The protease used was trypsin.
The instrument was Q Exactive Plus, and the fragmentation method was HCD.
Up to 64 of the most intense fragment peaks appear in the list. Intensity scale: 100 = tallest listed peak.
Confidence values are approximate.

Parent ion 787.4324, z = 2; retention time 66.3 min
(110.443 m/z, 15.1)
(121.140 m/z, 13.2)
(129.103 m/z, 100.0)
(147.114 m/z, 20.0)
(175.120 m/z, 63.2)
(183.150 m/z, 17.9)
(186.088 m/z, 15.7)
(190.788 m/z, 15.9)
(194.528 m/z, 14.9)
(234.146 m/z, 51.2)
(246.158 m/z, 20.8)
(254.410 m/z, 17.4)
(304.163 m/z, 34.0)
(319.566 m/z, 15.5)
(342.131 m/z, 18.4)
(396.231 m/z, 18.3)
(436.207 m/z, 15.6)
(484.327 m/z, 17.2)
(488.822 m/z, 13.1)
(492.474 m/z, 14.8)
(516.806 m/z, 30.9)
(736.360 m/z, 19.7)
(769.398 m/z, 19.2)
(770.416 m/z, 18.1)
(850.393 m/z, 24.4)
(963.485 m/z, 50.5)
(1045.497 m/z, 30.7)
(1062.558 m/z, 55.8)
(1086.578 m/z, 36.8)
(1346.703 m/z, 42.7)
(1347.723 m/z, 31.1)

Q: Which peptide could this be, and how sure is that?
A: KVANVVINQTASDSK [0.99]

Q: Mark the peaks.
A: 147.11: y(1), 234.15: y(2), 436.21: y(4), 736.36: y(7), 850.39: y(8), 963.49: y(9), 1062.56: y(10), 1346.70: y(13), 129.10: y(1)-H2O, 396.23: b(4)-NH3

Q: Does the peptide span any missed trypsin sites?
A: 1 altogether: after K1.

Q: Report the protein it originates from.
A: B-TFIID TATA-box binding protein associated factor 1 (Btaf1, E9QAE3), residues 247 to 261.

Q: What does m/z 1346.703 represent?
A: You are looking at y(13) at m/z 1346.703, which corresponds to the last 13 residues (ANVVINQTASDSK), charge 1+.